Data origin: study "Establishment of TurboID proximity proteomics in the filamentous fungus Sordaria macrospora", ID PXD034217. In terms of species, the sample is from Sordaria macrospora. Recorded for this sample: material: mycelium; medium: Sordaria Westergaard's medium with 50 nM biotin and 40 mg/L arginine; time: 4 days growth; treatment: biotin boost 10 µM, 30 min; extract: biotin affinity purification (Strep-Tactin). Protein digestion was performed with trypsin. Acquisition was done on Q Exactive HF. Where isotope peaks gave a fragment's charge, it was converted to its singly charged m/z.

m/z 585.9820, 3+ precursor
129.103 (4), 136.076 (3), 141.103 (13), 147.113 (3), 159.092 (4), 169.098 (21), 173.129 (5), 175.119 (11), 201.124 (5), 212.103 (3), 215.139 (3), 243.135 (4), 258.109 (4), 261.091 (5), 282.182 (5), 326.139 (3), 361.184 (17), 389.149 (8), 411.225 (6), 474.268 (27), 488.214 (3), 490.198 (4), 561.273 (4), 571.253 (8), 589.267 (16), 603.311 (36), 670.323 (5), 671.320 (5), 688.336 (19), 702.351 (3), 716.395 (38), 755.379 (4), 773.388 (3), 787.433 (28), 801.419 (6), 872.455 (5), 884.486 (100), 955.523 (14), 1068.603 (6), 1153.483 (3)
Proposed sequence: VTMEQVLAPAIELGER
Confidence in the match: 0.99
Close rivals: n/a
Modified residues: none
Theoretical neutral mass: 1754.9237 Da
Share of listed intensity explained: 91%
Bond coverage: 11 of 15
From protein: Lincomycin-condensing protein lmbA (SMACR_04456, A0A8S8ZUP2)
Location: 152-167
Protein's organism: Sordaria macrospora
Neutral mass: 1754.924 Da
Peaks accounted for:
884.486 y8
716.395 y6
603.311 y5
787.433 y7
474.268 y4
169.098 internal-AP
688.336 b6
361.184 y3
589.267 b5
955.523 y9
141.103 internal-AP-CO
175.119 y1
571.253 b5-H2O
389.149 internal-MEQ
801.419 b7
411.225 internal-PAIE
1068.603 y10
201.124 b2
282.182 internal-LAP
872.455 b8
670.323 b6-H2O
261.091 internal-ME
173.129 a2
490.198 internal-TMEQ
258.109 internal-EQ
561.273 a5
243.135 internal-IE
215.139 internal-IE-CO